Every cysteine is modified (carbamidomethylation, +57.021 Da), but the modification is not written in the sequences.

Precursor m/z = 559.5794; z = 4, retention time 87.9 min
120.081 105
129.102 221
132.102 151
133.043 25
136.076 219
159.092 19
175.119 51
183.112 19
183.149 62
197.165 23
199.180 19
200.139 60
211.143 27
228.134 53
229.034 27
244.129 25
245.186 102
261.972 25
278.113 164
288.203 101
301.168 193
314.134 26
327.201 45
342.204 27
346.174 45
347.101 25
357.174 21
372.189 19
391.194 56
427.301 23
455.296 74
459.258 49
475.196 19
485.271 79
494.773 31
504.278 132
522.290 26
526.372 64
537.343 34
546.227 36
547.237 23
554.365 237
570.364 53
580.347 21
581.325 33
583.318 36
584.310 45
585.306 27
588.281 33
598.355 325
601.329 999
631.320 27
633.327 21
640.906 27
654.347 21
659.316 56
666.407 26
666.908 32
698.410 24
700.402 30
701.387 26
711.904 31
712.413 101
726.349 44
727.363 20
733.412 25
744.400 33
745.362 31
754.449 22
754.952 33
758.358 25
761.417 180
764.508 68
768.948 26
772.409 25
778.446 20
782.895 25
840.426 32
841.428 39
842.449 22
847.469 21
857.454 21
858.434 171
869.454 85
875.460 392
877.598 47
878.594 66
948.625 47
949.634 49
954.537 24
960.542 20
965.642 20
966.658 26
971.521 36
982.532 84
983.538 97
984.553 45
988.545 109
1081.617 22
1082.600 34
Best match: KVNIVPLIAKADCLVPSEIR
Probability correct: 99%
Precursor mass error: +2.9 ppm | Backbone bonds with an ion: 10 of 19 | Organism: Homo sapiens
Ions assigned:
175.119  y1
288.203  y2
504.278  y4
601.329  y5
301.168  y5^2
700.402  y6
455.296  b4
554.365  b5
764.508  b7
948.625  b9
711.904  b13^2
244.129  y4-17^2
583.318  y5-18
584.310  y5-17
211.143  b2-17
537.343  b5-17
427.301  a4
526.372  a5
314.134  internal PSE
327.201  internal VNI
347.101  internal ADC
475.196  internal KADC
133.043  imm C(cam)
949.634  b9+i

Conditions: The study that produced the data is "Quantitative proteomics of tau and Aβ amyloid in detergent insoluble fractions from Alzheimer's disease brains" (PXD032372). In terms of species, the sample is from Homo sapiens. Protease for the digest: Lys-N. These are HCD spectra acquired on Orbitrap Eclipse.